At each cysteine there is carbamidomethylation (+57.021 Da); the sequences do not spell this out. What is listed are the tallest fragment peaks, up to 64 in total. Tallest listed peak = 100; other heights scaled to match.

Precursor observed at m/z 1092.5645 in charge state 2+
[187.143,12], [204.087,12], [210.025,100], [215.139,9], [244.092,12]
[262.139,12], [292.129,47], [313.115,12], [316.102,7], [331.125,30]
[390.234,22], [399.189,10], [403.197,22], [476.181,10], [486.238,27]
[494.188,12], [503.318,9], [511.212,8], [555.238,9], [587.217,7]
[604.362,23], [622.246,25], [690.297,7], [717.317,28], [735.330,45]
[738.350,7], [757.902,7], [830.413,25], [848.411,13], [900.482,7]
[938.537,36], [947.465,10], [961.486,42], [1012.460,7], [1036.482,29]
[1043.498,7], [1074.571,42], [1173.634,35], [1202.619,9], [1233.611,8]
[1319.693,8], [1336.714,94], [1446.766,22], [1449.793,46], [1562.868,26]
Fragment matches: 187.14: internal TI-CO | 215.14: internal TI | 244.09: internal QD | 262.14: y2 | 292.13: internal YQ | 313.12: b4-H2O | 331.13: b4 | 390.23: y3 | 476.18: b5-H2O | 494.19: b5 | 503.32: y4 | 604.36: y5 | 622.25: b6 | 717.32: b7-H2O | 735.33: b7 | 830.41: b8-H2O | 848.41: b8 | 961.49: y8 | 1074.57: y9 | 1173.63: y10 | 1319.69: y11-NH3 | 1336.71: y11 | 1449.79: y12 | 1562.87: y13
Suggested sequence: SGGEYQLIYVLNQDTIKDK (99%)
Modifications: none | Molecular formula: C97H154N24O33 | Monoisotopic mass: 2183.1110 Da | Precursor error: +1.6 ppm | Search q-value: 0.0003 | Organism: Salmo salar | Precursor neutral mass: 2183.114 Da | Order not fixed by the main ion series: S1-E4, N12-D14, D18-K19

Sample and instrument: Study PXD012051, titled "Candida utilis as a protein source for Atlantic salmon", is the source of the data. In terms of species, the sample is from Salmo salar. Conditions of this sample: material: blood plasma. Proteolytic enzyme: trypsin. Instrument: Q Exactive.